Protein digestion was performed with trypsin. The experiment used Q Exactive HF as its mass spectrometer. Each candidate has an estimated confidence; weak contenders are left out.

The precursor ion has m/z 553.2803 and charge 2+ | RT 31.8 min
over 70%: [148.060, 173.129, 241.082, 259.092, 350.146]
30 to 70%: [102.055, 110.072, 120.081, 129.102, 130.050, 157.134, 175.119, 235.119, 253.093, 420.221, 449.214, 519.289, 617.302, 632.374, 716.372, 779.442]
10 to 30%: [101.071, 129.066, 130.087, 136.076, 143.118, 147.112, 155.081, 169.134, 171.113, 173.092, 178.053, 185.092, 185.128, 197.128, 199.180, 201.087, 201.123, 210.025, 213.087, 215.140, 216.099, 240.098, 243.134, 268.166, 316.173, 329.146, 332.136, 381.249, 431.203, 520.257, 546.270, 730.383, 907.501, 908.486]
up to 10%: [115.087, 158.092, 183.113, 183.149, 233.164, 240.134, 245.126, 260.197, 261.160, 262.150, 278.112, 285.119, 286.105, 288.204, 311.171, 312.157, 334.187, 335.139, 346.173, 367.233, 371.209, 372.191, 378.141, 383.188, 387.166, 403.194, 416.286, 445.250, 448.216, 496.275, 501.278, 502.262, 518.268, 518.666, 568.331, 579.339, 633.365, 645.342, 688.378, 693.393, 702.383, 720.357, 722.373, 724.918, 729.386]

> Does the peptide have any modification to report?
No reportable modification.

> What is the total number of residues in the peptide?
The peptide is 10 residues long.

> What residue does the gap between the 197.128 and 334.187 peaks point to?
The spacing of 137.059 matches histidine (H), whose residue mass is 137.059.

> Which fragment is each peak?
y1+ +E (148.060), b2+ +VP (197.128), b3+ +H (334.187), b4+ +D (449.214), b5+ +P (546.270), b7+ +VA (716.372), y1-H2O+ (130.050), y2-H2O+ (259.092), b3-H2O+ (316.173), b4-H2O+ (431.203), a2+ (169.134), a5+ (518.268), a7+ (688.378), int(PVA) (268.166), int(DPV) (312.157), int(PHD) (350.146), int(PVAL) (381.249), int(PHDPVA) (617.302), imm E (102.055), imm H (110.072)

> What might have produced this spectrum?
VPHDPVALEE
Certainty: secure

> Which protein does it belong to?
Switch-associated protein 70 (Swap70, Q6A028), residues 45 to 54.

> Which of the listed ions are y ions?
y1.